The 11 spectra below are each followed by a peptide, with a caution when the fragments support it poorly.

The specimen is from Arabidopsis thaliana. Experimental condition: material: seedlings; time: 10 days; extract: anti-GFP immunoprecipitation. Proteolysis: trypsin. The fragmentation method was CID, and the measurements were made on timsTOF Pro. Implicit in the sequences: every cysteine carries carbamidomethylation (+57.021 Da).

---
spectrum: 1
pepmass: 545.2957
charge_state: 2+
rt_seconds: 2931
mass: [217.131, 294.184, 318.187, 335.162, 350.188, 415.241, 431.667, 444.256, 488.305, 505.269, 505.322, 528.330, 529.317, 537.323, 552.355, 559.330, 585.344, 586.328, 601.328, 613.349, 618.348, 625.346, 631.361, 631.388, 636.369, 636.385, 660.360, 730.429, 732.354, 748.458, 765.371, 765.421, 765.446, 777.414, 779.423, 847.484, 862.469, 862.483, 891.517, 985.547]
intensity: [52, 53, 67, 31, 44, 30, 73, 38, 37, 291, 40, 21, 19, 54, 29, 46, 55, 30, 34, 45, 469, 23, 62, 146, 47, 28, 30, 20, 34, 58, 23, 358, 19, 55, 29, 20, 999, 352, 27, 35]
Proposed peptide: NIPFLGICR
Posterior probability: 0.80
Other contenders: anything else, probability 0.20
Observed mass: 1088.577 Da
Fragment matches:
618.348 y5
765.421 y6
862.469 y7
585.344 b5
625.346 b6-NH3

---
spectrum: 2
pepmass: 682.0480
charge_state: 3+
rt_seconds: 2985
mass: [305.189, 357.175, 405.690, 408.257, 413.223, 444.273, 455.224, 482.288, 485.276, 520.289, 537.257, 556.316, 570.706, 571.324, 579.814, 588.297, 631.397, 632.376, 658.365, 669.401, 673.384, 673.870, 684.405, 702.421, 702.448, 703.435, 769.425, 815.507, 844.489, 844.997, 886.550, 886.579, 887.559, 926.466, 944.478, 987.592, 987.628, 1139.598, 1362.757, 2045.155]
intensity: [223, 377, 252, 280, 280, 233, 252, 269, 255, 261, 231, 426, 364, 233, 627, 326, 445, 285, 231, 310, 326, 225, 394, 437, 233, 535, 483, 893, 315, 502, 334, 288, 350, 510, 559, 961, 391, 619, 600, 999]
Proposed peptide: AADVKDVASSITAIANEKLK
Posterior probability: 0.90
Other contenders: none in contention
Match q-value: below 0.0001; Observed mass: 2043.122 Da
Fragment matches:
702.421 y6
815.507 y7
408.257 y7++
886.550 y8
987.592 y9
844.489 y16++
357.175 b4
485.276 b5
944.478 b10
579.814 b12++
684.405 y6-H2O
926.466 b10-H2O
844.997 y16++ isotope
887.559 y8 isotope

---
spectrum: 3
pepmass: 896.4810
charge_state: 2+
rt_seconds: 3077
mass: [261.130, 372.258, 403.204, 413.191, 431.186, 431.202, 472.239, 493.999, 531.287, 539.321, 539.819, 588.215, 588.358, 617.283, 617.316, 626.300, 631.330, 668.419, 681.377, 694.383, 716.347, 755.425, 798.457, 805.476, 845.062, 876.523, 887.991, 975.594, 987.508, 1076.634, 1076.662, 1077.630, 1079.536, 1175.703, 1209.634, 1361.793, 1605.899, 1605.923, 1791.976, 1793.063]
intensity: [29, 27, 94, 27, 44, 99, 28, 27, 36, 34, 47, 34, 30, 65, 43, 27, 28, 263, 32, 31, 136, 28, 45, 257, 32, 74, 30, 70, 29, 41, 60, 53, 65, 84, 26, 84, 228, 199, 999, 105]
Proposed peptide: ADPFWVTVAHPLSPVR
Posterior probability: 0.90
Other contenders: none in contention
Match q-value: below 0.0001; Observed mass: 1790.947 Da
Fragment matches:
668.419 y6
805.476 y7
876.523 y8
975.594 y9
1076.634 y10
1175.703 y11
588.358 y11++
1361.793 y12
1605.899 y14
431.202 b4
617.283 b5
716.347 b6
987.508 b9
413.191 b4-H2O
403.204 a4
887.991 parent-NH3++
1791.976 parent
631.330 PFWVT internal
1077.630 y10 isotope

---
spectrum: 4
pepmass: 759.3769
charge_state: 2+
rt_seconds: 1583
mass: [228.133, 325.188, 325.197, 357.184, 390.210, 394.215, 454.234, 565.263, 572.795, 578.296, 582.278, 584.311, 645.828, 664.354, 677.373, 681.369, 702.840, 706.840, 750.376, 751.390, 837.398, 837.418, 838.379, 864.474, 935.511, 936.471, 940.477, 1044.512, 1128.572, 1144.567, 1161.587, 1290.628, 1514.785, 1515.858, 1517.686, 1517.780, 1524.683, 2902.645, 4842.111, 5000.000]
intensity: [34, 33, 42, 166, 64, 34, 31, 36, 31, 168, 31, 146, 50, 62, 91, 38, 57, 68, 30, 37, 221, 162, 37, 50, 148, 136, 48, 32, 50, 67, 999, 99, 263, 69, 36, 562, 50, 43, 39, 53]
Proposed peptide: LNEPQVCVSTTNR
Posterior probability: 0.99
Other contenders: none in contention
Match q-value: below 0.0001; Observed mass: 1516.739 Da
Fragment matches:
390.210 y3
578.296 y5
677.373 y6
837.398 y7
936.471 y8
1161.587 y10
1290.628 y11
645.828 y11++
702.840 y12++
228.133 b2
357.184 b3
454.234 b4
681.369 b6
940.477 b8
1128.572 b10
1144.567 y10-NH3
565.263 b5-NH3
750.376 parent-H2O++

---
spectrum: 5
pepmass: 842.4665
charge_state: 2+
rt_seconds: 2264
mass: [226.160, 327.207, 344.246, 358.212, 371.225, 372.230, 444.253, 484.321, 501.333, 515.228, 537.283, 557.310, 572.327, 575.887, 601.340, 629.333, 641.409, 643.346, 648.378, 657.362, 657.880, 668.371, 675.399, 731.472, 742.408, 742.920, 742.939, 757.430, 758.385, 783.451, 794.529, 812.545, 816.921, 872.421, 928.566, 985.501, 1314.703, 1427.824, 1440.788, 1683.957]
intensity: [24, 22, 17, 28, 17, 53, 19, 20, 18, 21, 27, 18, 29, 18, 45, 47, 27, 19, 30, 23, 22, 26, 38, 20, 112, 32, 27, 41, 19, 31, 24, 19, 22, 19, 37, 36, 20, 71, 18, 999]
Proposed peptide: TVGIISKIDQAAENPK
Posterior probability: 0.99
Other contenders: none in contention
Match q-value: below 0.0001; Observed mass: 1682.918 Da
Fragment matches:
358.212 y3
629.333 y6
872.421 y8
985.501 y9
557.310 y10++
657.362 y12++
742.408 y14++
371.225 b4
484.321 b5
812.545 b8
1440.788 b14
783.451 y15-NH3++
794.529 b8-H2O

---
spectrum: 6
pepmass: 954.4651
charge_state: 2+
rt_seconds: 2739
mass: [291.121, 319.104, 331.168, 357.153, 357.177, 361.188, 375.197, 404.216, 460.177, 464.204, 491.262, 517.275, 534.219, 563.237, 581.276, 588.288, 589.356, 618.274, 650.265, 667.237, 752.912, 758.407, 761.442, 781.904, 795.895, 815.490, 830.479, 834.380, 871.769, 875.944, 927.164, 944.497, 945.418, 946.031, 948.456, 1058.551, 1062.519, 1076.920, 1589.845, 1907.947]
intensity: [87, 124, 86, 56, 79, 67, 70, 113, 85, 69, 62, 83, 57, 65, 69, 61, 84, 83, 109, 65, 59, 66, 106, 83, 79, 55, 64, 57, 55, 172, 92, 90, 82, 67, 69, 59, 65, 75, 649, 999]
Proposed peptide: SACPFSSLNENLALQEK
Posterior probability: 0.90
Other contenders: none in contention
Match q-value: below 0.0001; Observed mass: 1906.916 Da
Fragment matches:
404.216 y3
944.497 y8
1058.551 y9
1589.845 y14
319.104 b3
563.237 b5
650.265 b6
357.177 LNE internal

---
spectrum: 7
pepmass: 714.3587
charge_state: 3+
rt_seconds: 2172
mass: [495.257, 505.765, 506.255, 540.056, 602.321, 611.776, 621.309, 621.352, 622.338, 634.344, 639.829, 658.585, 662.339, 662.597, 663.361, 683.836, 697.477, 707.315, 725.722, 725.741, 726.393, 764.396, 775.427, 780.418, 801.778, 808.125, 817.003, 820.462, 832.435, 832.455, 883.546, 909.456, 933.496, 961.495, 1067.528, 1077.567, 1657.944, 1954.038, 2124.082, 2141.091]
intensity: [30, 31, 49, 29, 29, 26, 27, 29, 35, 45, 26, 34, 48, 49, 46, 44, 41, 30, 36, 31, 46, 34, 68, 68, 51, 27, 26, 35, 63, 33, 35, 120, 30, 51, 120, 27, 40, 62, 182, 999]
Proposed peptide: RFQTEIGELGTEESKNFR
Posterior probability: 0.60
Other contenders: anything else, probability 0.40
Observed mass: 2140.054 Da
Fragment matches:
909.456 y7
1067.528 y9
683.836 y12++
832.435 b7

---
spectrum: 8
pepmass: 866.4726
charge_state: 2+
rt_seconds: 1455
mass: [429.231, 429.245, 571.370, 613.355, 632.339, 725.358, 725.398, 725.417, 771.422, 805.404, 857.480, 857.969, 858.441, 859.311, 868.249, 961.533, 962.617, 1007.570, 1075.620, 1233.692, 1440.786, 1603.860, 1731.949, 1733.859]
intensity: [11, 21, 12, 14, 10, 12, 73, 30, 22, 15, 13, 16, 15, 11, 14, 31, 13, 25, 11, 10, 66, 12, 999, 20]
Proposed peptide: KYHASAIHVPGPEVAR
Posterior probability: 0.90
Other contenders: none in contention
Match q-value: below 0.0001; Observed mass: 1730.931 Da
Fragment matches:
725.398 y7
961.533 y9
1440.786 y14
1603.860 y15
429.231 b3
771.422 b7
1007.570 b9
857.480 parent-H2O++
857.969 parent-NH3++
1731.949 parent

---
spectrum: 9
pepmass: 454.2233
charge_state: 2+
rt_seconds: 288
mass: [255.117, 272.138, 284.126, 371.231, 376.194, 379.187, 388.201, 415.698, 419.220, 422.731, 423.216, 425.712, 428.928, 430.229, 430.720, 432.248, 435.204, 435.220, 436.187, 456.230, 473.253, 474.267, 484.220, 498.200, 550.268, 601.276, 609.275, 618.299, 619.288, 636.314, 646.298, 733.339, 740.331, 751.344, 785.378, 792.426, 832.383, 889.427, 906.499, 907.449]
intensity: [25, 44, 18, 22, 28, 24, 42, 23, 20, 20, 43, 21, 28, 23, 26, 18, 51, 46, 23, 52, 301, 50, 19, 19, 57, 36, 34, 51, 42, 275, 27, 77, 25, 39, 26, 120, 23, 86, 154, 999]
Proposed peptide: DRYPSNR
Posterior probability: 0.99
Other contenders: none in contention
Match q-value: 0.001; Observed mass: 906.432 Da
Fragment matches:
376.194 y3
473.253 y4
636.314 y5
792.426 y6
272.138 b2
435.204 b3
619.288 b5
733.339 b6
456.230 y4-NH3
618.299 y5-H2O
388.201 y6-NH3++
601.276 b5-H2O
907.449 parent

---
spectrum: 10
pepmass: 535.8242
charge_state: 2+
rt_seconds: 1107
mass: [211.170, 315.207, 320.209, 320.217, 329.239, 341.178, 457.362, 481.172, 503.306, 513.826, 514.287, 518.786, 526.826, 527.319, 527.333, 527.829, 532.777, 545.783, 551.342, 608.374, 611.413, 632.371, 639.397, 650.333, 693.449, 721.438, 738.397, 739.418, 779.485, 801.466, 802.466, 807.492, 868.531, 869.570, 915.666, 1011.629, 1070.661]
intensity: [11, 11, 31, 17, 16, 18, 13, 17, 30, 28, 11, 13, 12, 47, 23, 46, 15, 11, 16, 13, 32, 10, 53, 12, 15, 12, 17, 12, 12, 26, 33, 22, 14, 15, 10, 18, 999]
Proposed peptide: RLAVQAVSAR
Posterior probability: 0.60
Other contenders: anything else, probability 0.40
Observed mass: 1069.634 Da
Fragment matches:
801.466 y8
639.397 b6
721.438 b7-NH3
807.492 b8-H2O
526.826 parent-H2O++
527.319 parent-NH3++

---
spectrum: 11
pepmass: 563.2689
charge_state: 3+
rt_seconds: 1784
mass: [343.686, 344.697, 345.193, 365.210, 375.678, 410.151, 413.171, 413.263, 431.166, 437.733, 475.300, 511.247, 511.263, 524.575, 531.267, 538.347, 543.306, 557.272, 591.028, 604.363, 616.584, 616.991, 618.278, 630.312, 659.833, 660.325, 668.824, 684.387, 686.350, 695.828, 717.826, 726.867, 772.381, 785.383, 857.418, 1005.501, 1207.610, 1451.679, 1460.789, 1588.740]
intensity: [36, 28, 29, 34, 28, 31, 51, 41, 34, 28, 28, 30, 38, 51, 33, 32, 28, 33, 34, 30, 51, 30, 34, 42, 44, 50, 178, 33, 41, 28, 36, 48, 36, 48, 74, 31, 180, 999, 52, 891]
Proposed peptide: VHDEWFADEERVR
Posterior probability: 0.90
Other contenders: none in contention
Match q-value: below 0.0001; Observed mass: 1686.785 Da
Fragment matches:
344.697 y5++
437.733 y7++
511.263 y8++
1207.610 y9
668.824 y10++
1451.679 y11
1588.740 y12
413.263 y3-NH3
857.418 y7-NH3
659.833 y10-H2O++
660.325 y10-NH3++
717.826 y11-NH3++
557.272 parent-H2O+++
431.166 DEW internal